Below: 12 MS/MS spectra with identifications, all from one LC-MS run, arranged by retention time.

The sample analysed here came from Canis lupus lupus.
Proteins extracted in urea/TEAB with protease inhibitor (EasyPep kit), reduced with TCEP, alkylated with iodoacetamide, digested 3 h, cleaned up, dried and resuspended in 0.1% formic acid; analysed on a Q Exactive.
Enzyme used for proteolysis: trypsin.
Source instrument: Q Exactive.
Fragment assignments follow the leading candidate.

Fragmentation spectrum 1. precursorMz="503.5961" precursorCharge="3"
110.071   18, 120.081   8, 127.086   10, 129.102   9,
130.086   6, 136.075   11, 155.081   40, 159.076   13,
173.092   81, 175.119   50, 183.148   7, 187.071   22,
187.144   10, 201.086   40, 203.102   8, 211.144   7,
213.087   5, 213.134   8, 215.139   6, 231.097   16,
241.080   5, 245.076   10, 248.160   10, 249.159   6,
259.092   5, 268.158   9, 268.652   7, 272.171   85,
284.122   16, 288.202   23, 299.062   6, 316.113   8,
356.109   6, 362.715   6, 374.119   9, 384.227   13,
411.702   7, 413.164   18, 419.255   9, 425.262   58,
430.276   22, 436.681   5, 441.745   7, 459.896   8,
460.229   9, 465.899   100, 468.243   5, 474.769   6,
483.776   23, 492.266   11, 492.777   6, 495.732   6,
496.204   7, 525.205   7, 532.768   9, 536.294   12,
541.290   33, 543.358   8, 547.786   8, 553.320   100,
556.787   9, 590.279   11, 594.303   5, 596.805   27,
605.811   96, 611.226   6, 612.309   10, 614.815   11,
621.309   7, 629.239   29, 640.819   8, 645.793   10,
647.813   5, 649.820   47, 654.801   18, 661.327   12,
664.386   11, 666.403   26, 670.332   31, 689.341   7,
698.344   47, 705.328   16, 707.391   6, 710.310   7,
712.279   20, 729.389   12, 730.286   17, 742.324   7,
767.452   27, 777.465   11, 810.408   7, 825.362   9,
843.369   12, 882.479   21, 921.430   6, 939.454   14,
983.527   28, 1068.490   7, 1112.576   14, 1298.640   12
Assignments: 110.071 imm(H); 175.119 y1; 183.148 a2; 211.144 b2; 213.134 y3(2+); 268.652 y4-NH3(2+); 284.122 internal-PGE; 288.202 y2; 316.113 internal-GEE; 384.227 y6(2+); 413.164 internal-PGEE; 425.262 y3; 441.745 y7(2+); 465.899 y12(3+); 492.266 y8(2+); 536.294 y4-NH3; 547.786 y9-H2O(2+); 553.320 y4; 556.787 y9(2+); 612.309 y10-H2O(2+); 621.309 y10(2+); 629.239 internal-PGEETD; 640.819 y11-H2O(2+); 649.820 y11(2+); 666.403 y5; 689.341 y12-H2O(2+); 698.344 y12(2+); 742.324 b7; 767.452 y6; 825.362 b8-H2O; 843.369 b8; 882.479 y7; 983.527 y8; 1112.576 y9; 1298.640 y11
Best hit: IPGEETDTIQHIR
Probability correct: 0.99
Monoisotopic mass: 1507.7631 Da | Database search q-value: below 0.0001

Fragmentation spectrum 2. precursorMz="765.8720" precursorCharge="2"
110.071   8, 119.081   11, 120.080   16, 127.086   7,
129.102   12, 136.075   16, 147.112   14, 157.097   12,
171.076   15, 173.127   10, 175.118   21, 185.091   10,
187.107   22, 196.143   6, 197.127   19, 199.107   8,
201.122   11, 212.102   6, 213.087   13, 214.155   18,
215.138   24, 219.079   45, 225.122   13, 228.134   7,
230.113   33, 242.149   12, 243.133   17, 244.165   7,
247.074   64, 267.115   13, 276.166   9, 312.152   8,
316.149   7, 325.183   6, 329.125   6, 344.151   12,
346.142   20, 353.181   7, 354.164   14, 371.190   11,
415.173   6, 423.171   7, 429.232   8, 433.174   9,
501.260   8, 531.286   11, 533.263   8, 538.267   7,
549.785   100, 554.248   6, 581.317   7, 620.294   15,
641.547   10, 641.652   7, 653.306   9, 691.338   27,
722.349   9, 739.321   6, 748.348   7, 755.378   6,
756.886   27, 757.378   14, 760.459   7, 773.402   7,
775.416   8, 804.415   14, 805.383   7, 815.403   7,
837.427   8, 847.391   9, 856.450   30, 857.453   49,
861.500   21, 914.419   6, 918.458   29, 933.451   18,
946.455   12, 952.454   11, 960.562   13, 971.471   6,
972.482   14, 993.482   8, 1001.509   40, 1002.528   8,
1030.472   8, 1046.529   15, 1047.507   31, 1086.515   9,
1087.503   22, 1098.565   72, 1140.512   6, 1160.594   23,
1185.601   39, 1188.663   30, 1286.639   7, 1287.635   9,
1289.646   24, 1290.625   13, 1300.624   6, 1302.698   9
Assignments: 129.102 y1-H2O; 147.112 y1; 219.079 a2; 247.074 b2; 346.142 b3; 429.232 y4-NH3; 433.174 b4; 501.260 y9(2+); 549.785 y10(2+); 775.416 y7; 1001.509 y9; 1098.565 y10; 1185.601 y11
Best hit: DMVSPPETEVALDK
Probability correct: 0.90
Monoisotopic mass: 1529.7283 Da | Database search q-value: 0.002
Probable second peptide in the scan: QLELENLASQETR (2+), giving 175.118 y1; 242.149 b2; 276.166 y2; 371.190 b3; 533.263 y4; 620.294 y5; 691.338 y6; 804.415 y7; 918.458 y8; 1047.507 y9; 1160.594 y10

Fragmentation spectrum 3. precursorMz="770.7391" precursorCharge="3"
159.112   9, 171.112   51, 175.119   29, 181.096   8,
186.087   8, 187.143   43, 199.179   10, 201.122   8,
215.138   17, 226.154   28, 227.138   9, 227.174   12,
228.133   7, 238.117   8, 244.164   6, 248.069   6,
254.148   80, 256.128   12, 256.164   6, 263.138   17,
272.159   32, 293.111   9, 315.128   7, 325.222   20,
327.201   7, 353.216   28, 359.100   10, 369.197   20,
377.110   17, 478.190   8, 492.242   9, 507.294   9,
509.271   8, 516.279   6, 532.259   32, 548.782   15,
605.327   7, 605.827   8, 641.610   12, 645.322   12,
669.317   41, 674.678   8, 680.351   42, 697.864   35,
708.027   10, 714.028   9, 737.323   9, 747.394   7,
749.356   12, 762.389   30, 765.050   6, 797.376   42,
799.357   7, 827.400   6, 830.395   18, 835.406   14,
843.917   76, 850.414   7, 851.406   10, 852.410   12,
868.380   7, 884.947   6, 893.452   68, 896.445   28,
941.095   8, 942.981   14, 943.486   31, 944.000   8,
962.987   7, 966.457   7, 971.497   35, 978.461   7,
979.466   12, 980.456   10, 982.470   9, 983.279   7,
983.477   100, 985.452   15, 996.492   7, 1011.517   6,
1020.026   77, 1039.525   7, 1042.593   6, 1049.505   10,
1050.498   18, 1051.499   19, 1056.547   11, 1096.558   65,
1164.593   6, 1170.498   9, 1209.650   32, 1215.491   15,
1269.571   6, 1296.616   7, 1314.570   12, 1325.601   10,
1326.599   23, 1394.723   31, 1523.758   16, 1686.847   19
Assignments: 171.112 b2; 175.119 y1; 186.087 internal-GQ; 187.143 internal-LT-CO; 199.179 internal-LI-CO; 201.122 internal-IS; 215.138 internal-LT; 227.174 internal-LI; 228.133 internal-VQ; 238.117 internal-TPG-H2O; 244.164 a3; 254.148 b3-H2O; 256.128 internal-TPG; 256.164 internal-GVV; 263.138 internal-VY; 272.159 b3; 293.111 internal-YE; 315.128 internal-EGQ; 353.216 internal-PGVV; 369.197 y3; 478.190 internal-YEGQ; 492.242 y8(2+); 507.294 b6-H2O; 516.279 internal-PGVVY; 532.259 y4; 548.782 y9(2+); 605.327 y10(2+); 605.827 y10(2+) isotope; 645.322 internal-PGVVYE; 669.317 y5; 680.351 y18(3+); 697.864 y12(2+); 714.028 y19(3+); 762.389 y13(2+); 765.050 precursor-NH3(3+); 797.376 y6; 835.406 y14-NH3(2+); 843.917 y14(2+); 884.947 y15-NH3(2+); 893.452 y15(2+); 896.445 y7; 942.981 y16(2+); 943.486 y16(2+) isotope; 962.987 b18-NH3(2+); 966.457 y8-NH3; 971.497 b18(2+); 983.477 y8; 1011.517 y18-NH3(2+); 1020.026 y18(2+); 1096.558 y9; 1209.650 y10; 1394.723 y12; 1523.758 y13
Best hit: GLTPGVVYEGQLISVQHYGHR
Probability correct: 0.99
Monoisotopic mass: 2309.1917 Da | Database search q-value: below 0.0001

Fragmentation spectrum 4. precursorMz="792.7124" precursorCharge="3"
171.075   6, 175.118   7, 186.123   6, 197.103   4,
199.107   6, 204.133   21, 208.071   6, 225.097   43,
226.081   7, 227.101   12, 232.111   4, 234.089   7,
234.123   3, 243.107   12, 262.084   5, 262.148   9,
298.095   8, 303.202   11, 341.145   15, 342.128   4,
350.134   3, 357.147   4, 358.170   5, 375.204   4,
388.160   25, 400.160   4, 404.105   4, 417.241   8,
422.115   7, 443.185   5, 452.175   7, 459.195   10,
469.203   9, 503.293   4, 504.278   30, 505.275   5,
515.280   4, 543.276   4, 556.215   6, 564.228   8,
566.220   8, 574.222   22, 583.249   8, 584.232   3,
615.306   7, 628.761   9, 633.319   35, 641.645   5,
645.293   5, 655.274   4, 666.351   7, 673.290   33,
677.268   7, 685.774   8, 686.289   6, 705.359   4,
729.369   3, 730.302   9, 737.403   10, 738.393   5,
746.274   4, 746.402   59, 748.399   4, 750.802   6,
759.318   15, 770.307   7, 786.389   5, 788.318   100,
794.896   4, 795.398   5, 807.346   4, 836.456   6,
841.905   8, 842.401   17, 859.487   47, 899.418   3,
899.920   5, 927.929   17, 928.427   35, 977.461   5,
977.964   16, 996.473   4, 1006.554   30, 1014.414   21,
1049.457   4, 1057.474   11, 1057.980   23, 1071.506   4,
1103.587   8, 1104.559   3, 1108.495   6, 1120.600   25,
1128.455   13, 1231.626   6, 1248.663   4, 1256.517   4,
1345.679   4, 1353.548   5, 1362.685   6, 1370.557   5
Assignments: 186.123 y2-H2O; 197.103 a2; 199.107 internal-PE-CO; 204.133 y2; 225.097 b2; 227.101 internal-PE; 243.107 internal-NQ; 303.202 y3; 341.145 internal-PEN; 342.128 internal-DPE; 350.134 internal-YAD; 358.170 internal-SNVG; 375.204 internal-NFL; 388.160 b3; 417.241 y4; 443.185 b8(2+); 459.195 b4; 469.203 internal-PENQ; 504.278 y5; 556.215 b5-H2O; 574.222 b5; 583.249 internal-PENQN; 615.306 y6-H2O; 628.761 b11(2+); 633.319 y6; 645.293 a6; 655.274 b6-H2O; 673.290 b6; 677.268 b12-NH3(2+); 685.774 b12(2+); 729.369 y7-NH3; 746.402 y7; 750.802 b13-NH3(2+); 759.318 b13(2+); 770.307 b7-H2O; 786.389 y14-NH3(2+); 788.318 b7; 794.896 y14(2+); 795.398 y14(2+) isotope; 807.346 b14-NH3(2+); 859.487 y8; 1006.554 y9; 1014.414 b9; 1120.600 y10; 1128.455 b10; 1231.626 y11-NH3; 1248.663 y11; 1256.517 b11; 1345.679 y12-NH3; 1353.548 b12-NH3; 1362.685 y12; 1370.557 b12
Best hit: SHYADVDPENQNFLLESNVGK
Probability correct: 0.99
Monoisotopic mass: 2375.1030 Da | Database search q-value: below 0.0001

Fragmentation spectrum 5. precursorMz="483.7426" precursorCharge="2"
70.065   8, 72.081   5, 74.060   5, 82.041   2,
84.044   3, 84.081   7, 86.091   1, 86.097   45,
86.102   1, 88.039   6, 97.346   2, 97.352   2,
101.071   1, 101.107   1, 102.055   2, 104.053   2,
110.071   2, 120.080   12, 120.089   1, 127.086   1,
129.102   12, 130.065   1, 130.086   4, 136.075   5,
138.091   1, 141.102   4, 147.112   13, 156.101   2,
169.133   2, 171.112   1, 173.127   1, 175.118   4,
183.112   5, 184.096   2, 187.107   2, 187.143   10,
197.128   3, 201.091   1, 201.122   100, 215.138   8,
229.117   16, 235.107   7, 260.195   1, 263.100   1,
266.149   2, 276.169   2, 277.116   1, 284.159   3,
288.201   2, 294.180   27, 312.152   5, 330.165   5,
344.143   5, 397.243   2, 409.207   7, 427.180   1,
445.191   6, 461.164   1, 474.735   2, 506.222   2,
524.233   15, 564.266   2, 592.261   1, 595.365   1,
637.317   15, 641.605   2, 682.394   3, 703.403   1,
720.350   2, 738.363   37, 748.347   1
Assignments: 74.060 imm(T); 84.081 imm(K-NH3); 86.097 imm(L/I); 88.039 a1; 101.107 imm(K); 120.080 imm(F); 129.102 y1-H2O; 130.086 y1-NH3; 147.112 y1; 187.143 internal-LT-CO; 197.128 internal-LT-H2O; 201.122 a2; 215.138 internal-LT; 229.117 b2; 235.107 internal-DF-CO; 263.100 internal-DF; 276.169 y2-H2O; 294.180 y2; 312.152 b3-H2O; 330.165 b3; 344.143 internal-LDD; 409.207 y3; 445.191 internal-TLDD; 474.735 precursor-H2O(2+); 506.222 y4-H2O; 524.233 y4; 637.317 y5; 720.350 y6-H2O; 738.363 y6
Best hit: DLTLDDFK
Probability correct: 0.99
Monoisotopic mass: 965.4706 Da | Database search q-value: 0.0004

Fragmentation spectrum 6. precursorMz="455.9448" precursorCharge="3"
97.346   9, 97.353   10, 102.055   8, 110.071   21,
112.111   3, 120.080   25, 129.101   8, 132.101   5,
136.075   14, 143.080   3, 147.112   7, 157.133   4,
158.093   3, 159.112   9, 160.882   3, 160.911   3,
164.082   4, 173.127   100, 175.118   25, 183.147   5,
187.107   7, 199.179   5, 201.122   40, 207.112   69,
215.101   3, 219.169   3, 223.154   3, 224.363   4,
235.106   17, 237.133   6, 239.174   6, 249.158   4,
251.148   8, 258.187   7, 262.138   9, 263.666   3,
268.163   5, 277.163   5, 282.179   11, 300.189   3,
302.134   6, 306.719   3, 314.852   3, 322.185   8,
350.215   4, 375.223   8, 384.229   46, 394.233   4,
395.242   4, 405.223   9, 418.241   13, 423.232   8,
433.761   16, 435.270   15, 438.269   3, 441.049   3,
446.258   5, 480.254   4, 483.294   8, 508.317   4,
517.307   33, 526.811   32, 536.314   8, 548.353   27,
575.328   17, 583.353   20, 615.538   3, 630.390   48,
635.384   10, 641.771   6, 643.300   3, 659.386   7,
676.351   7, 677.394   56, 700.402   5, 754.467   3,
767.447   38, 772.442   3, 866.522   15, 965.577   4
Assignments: 110.071 imm(H); 143.080 internal-AA; 158.093 y1-NH3; 159.112 internal-SV-CO; 173.127 a2; 175.118 y1; 187.107 internal-SV; 201.122 b2; 223.154 internal-HL-CO; 237.133 internal-VH; 251.148 internal-HL; 282.179 internal-ISV-H2O; 300.189 internal-ISV; 350.215 internal-VHL; 375.223 y7-H2O(2+); 384.229 y7(2+); 418.241 y4; 423.232 internal-SVVH; 433.761 y8(2+); 483.294 y9(2+); 517.307 y5; 526.811 y10(2+); 583.353 y11(2+); 630.390 y6; 767.447 y7; 866.522 y8; 965.577 y9
Best hit: SLISVVHLVTAAR
Probability correct: 0.99
Monoisotopic mass: 1364.8140 Da | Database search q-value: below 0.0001

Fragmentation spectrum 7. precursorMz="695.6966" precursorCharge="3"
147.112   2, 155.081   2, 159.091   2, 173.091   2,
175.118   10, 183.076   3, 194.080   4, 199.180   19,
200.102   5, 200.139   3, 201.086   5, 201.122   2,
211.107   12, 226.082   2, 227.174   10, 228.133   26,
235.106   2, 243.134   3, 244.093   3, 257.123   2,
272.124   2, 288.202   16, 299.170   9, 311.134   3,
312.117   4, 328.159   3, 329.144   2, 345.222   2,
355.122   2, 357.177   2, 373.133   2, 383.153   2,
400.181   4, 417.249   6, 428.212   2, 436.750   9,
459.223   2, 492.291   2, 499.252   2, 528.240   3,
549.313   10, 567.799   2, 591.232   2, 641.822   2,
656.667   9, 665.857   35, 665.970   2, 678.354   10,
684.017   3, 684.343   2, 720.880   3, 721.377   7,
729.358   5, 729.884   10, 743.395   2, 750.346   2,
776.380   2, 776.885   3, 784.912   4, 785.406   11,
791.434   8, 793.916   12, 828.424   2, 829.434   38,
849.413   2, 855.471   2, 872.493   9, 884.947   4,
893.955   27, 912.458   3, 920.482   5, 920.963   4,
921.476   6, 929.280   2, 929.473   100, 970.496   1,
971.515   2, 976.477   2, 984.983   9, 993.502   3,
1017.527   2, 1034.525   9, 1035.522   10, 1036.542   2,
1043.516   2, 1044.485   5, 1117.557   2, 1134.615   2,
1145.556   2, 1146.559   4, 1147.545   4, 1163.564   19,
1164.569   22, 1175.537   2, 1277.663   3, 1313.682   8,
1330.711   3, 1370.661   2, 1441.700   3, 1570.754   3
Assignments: 173.091 internal-AE-CO; 175.118 y1; 183.076 internal-AE-H2O; 200.102 internal-QA; 200.139 a2; 201.086 internal-AE; 211.107 b2-NH3; 228.133 b2; 243.134 internal-EL; 257.123 internal-QQ; 272.124 internal-AEA; 288.202 y2; 299.170 b3; 311.134 internal-QAE-H2O; 328.159 internal-AQQ; 329.144 internal-QAE; 400.181 internal-QAEA; 417.249 y3; 428.212 b4; 436.750 y7(2+); 459.223 internal-PVFD; 499.252 b5; 567.799 y9(2+); 665.857 y11(2+); 720.880 y12-H2O(2+); 721.377 y12-NH3(2+); 729.884 y12(2+); 784.912 y13-H2O(2+); 785.406 y13-NH3(2+); 793.916 y13(2+); 829.434 y14(2+); 855.471 y7-NH3; 872.493 y7; 884.947 y15-H2O(2+); 893.955 y15(2+); 920.963 y16-NH3(2+); 929.473 y16(2+); 970.496 y8-NH3; 984.983 y17-NH3(2+); 993.502 y17(2+); 1117.557 y9-NH3; 1313.682 y11-NH3; 1330.711 y11
Best hit: VQAEAQQPVFDALRDELR
Probability correct: 0.99
Monoisotopic mass: 2084.0651 Da | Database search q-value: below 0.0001

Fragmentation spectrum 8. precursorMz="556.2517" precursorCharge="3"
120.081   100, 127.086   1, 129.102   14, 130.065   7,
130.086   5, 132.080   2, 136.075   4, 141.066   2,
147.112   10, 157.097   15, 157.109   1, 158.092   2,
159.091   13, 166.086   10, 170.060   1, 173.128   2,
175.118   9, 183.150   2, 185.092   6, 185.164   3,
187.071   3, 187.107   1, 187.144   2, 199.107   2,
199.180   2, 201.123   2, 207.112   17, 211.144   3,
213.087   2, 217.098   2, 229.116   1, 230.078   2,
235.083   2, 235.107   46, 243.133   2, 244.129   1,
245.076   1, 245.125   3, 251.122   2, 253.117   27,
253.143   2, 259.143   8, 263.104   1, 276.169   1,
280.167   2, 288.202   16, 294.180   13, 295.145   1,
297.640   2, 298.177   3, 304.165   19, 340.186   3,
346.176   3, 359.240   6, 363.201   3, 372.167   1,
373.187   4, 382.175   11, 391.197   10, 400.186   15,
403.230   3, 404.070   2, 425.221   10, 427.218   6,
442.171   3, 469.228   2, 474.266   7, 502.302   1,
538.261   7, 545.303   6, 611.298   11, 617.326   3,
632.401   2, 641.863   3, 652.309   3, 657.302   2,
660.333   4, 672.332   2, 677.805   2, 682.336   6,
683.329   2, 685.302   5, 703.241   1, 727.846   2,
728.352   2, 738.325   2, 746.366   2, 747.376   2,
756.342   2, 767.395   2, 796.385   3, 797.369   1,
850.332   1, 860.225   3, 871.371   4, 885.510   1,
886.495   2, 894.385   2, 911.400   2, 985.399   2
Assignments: 120.081 imm(F); 129.102 y1-H2O; 130.086 y1-NH3; 147.112 y1; 157.097 a2; 159.091 imm(W); 185.092 b2; 276.169 y2-H2O; 280.167 b3-H2O; 294.180 y2; 297.640 y4-NH3(2+); 298.177 b3; 340.186 internal-PLE; 372.167 internal-NAW; 425.221 y3; 427.218 b4; 469.228 internal-PLEE; 611.298 y4; 682.336 y5; 685.302 b6; 738.325 b7-H2O; 756.342 b7; 796.385 y6; 871.371 b8; 894.385 y7-NH3; 911.400 y7; 985.399 b9
Best hit: SPLEEEADNAWMFK
Probability correct: 0.99
Monoisotopic mass: 1665.7345 Da | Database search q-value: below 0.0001

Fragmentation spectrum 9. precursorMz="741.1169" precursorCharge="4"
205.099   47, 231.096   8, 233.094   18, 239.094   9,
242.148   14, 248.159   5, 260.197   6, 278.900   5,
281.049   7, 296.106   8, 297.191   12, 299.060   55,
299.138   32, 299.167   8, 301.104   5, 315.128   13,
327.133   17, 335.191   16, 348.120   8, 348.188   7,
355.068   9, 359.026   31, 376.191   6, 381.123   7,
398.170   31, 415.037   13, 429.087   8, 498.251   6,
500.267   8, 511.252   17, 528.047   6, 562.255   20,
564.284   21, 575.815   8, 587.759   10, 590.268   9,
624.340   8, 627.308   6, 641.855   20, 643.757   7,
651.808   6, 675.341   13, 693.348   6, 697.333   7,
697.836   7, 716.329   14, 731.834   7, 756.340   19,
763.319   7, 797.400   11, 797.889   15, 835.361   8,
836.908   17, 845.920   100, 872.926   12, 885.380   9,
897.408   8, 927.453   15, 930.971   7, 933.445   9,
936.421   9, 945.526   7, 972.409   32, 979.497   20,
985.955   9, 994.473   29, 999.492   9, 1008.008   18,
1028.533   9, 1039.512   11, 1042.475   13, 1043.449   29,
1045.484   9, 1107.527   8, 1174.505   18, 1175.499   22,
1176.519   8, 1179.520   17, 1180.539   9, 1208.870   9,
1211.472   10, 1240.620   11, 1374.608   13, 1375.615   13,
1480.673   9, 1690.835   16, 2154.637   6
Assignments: 260.197 y2; 299.138 a2; 327.133 b2; 348.188 internal-YAL; 381.123 internal-C(cam)YG; 398.170 b3; 500.267 y4-NH3; 511.252 b4; 564.284 y15(3+); 590.268 y10(2+); 624.340 b5; 697.333 y12(2+); 697.836 y12(2+) isotope; 797.400 y14(2+); 836.908 y15-H2O(2+); 845.920 y15(2+); 927.453 y8; 930.971 y17(2+); 979.497 y18(2+); 999.492 y19-NH3(2+); 1008.008 y19(2+); 1042.475 y9; 1179.520 y10; 1480.673 y13; 1690.835 y15
Best hit: YYALIC(cam)YGPGLPISTLHDGHTDQEIK
Probability correct: 0.99
Monoisotopic mass: 2960.4378 Da | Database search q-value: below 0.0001

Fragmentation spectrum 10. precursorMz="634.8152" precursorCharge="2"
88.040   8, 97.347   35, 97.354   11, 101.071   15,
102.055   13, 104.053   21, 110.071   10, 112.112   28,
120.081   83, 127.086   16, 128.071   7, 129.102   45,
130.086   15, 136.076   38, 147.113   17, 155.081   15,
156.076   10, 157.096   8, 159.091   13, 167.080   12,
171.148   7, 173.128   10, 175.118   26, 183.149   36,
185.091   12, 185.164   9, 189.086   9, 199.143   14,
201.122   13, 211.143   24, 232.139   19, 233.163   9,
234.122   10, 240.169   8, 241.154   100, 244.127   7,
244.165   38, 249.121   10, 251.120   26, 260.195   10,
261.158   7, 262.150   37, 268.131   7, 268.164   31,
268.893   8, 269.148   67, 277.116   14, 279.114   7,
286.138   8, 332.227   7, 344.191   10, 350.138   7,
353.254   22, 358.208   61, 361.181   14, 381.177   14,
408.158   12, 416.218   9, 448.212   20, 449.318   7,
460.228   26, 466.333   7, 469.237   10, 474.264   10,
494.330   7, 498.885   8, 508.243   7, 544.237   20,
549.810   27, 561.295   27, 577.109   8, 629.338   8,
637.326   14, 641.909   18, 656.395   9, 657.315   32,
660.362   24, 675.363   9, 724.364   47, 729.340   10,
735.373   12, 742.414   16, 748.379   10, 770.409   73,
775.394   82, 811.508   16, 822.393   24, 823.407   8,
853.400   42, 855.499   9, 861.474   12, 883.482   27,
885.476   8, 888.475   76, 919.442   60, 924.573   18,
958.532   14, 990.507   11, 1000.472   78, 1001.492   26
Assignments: 88.040 imm(D); 102.055 imm(E); 104.053 imm(M); 120.081 imm(F); 129.102 y1-H2O; 130.086 y1-NH3; 147.113 y1; 244.165 y2; 251.120 a2; 279.114 b2; 408.158 b3; 748.379 y6; 861.474 y7; 990.507 y8
Best hit: MFEIIFEDPK
Probability correct: 0.90
Monoisotopic mass: 1267.6159 Da | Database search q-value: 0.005
Probable second peptide in the scan: LGPLLDVLADSR (2+), giving 175.118 y1; 262.150 y2; 268.164 b3; 448.212 y4; 494.330 b5; 561.295 y5; 660.362 y6; 775.394 y7; 888.475 y8

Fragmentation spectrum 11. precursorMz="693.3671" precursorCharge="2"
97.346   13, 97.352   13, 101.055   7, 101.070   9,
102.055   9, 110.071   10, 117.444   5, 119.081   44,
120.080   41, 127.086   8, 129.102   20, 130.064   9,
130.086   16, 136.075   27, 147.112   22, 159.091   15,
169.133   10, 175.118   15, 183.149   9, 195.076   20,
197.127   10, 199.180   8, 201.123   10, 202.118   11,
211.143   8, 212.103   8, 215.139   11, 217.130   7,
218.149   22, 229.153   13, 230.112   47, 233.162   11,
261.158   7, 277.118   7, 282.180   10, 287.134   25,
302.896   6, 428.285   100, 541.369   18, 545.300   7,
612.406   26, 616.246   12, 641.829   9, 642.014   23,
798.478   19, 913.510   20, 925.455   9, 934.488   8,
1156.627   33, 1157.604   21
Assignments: 101.070 imm(Q); 129.102 y1-H2O; 130.086 y1-NH3; 147.112 y1; 159.091 imm(W); 183.149 internal-LP-CO; 201.123 y2-NH3; 202.118 a2; 211.143 internal-LP; 212.103 b2-H2O; 218.149 y2; 230.112 b2; 282.180 internal-ALP; 287.134 b3; 428.285 y4; 541.369 y5; 612.406 y6; 798.478 y7; 913.510 y8
Best hit: TQGWDWALPLAK
Probability correct: 0.99
Monoisotopic mass: 1384.7139 Da | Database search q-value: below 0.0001

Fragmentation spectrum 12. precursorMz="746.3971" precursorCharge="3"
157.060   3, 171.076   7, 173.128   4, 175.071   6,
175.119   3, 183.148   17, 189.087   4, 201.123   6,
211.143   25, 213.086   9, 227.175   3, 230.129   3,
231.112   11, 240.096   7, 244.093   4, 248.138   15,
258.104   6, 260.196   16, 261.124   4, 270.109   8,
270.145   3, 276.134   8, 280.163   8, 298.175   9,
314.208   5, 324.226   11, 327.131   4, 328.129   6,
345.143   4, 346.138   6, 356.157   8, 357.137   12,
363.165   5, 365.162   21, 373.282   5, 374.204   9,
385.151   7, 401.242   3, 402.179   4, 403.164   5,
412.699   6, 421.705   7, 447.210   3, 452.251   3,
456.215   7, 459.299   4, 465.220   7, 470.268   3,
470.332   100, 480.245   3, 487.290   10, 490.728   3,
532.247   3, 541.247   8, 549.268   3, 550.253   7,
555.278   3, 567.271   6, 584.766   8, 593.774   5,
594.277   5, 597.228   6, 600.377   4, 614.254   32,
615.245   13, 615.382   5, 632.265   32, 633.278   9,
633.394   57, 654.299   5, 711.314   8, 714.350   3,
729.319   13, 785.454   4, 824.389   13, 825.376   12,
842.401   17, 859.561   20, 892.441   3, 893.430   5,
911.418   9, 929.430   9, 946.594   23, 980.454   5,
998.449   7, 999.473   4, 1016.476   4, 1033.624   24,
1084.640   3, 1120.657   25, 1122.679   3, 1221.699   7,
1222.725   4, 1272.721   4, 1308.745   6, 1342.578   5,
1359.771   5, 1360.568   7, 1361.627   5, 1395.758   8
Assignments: 157.060 internal-SS-H2O; 171.076 internal-ST-H2O; 173.128 internal-LS-CO; 175.071 internal-SS; 183.148 internal-PL-CO; 189.087 internal-ST; 201.123 internal-LS; 211.143 internal-PL; 213.086 internal-PD; 227.175 internal-LL; 248.138 a2; 260.196 y2; 261.124 internal-YP; 270.109 internal-GPD; 276.134 b2; 280.163 internal-PLS-H2O; 298.175 internal-PLS; 314.208 internal-SLL; 324.226 internal-PLI; 346.138 b3-NH3; 357.137 internal-SGPD; 363.165 b3; 373.282 y3; 374.204 internal-LYP; 402.179 b4-H2O; 403.164 b4-NH3; 470.332 y4; 487.290 internal-LLYP; 614.254 b6-H2O; 632.265 b6; 633.394 y5; 729.319 b7; 824.389 b8-H2O; 825.376 b8-NH3; 842.401 b8; 859.561 y7; 911.418 b9-H2O; 929.430 b9; 946.594 y8; 998.449 b10-H2O; 1033.624 y9; 1120.657 y10; 1221.699 y11; 1308.745 y12; 1395.758 y13
Best hit: QFSGPDPLSSTSSSLLYPLIK
Probability correct: 0.99
Monoisotopic mass: 2236.1627 Da | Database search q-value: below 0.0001